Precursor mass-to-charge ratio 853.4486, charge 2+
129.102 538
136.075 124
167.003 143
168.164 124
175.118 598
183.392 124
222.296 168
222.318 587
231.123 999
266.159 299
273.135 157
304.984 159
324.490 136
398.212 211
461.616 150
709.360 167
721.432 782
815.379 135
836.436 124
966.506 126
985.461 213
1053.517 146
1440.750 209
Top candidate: KHYEDAQIPLLNHK (tentative)
Marked peaks: y1-H2O 129.102 | Y immonium 136.075 | b2 266.159 | y3 398.212 | y6 721.432 | b8 985.461 | y12 1440.750

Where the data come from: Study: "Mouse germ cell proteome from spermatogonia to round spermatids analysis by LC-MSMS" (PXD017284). The material is from Mus musculus. Sample details: material: male germ cells; fraction: fraction 3. The enzyme used for digestion was trypsin. Tandem mass spectra were obtained on Q Exactive HF by means of HCD fragmentation.